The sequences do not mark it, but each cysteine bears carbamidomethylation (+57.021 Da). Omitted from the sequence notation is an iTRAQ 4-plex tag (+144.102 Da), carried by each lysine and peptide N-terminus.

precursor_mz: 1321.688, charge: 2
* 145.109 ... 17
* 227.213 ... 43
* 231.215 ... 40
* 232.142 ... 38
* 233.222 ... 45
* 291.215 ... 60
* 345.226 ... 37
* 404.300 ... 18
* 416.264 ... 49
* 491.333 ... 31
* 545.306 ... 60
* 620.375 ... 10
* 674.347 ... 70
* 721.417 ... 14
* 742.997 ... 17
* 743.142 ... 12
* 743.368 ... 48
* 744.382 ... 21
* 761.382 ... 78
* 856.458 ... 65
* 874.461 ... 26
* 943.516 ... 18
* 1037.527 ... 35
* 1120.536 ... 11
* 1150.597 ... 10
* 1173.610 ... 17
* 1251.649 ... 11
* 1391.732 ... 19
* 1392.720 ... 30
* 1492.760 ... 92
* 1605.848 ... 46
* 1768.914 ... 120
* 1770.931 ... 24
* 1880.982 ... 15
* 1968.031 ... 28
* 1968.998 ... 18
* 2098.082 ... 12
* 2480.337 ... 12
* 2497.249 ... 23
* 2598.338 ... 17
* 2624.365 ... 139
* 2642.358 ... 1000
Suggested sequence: SLAEESIYLTAFTESITESLK, carrying a sodium ion in place of a proton (+21.982 Da) at an undetermined site [fairly high, 90%]
Observed mass: 2641.361 Da
What each peak is:
145.11,whole tag
232.14,b(1)
291.22,y(1)
345.23,b(2)
404.30,y(2)
416.26,b(3)
491.33,y(3)
545.31,b(4)
620.38,y(4)
674.35,b(5)
721.42,y(5)
743.37,b(6)-H2O
761.38,b(6)
856.46,b(7)-H2O
874.46,b(7)
1037.53,b(8)
1150.60,b(9)
1173.61,y(9)
1251.65,b(10)
1391.73,y(11)
1492.76,y(12)
1605.85,y(13)
1768.91,y(14)
2098.08,y(17)
2642.36,prec

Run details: The sample is from Neisseria gonorrhoeae. Protease for the digest: trypsin. Which instrument? Q Exactive.